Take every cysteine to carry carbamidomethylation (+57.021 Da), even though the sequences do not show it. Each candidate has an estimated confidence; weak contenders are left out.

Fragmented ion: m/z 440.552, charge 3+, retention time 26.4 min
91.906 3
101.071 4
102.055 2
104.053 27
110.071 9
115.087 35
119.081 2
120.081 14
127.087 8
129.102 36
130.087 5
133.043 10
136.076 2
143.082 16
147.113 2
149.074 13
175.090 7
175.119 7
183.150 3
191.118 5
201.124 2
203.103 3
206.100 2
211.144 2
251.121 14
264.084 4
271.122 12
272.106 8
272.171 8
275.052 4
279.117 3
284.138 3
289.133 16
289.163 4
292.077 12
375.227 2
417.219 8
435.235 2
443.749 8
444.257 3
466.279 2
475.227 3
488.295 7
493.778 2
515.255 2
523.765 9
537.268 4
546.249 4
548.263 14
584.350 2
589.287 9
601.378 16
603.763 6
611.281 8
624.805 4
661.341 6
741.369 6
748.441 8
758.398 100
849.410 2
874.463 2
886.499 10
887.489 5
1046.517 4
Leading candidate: AAMCKPLMQNR (0.99)
Mods: only the fixed ones | Molecular formula: C53H94N18O15S3 | Monoisotopic mass: 1318.6308 Da | Matched intensity: 57% | Bond coverage: 10 of 10 | Protein match: Zinc finger MYM-type protein 3 (ZMYM3, Q14202) | Organism: Homo sapiens | Residues whose order the peaks leave open: none
Ions assigned: 175.119 y_1 | 289.163 y_2 | 417.219 y_3 | 548.263 y_4 | 661.341 y_5 | 758.398 y_6 | 886.499 y_7 | 443.749 y_7(2+) | 1046.517 y_8 | 523.765 y_8(2+) | 589.287 y_9(2+) | 624.805 y_10(2+) | 143.082 b_2 | 741.369 y_6-NH3 | 435.235 y_7-NH3(2+) | 515.255 y_8-NH3(2+) | 115.087 a_2 | 183.150 internal-PL-CO | 211.144 internal-PL | 264.084 internal-MC-CO | 289.133 internal-CK | 292.077 internal-MC | 101.071 imm Q | 104.053 imm M | 133.043 imm C(cam)

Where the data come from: Taxonomy: Homo sapiens. Experimental condition: strain: U2OS; treatment: untreated; time: 0 h; extract: His10-SUMO-2 conjugate purification (denaturing). The protease used was trypsin. The spectra were recorded with HCD fragmentation.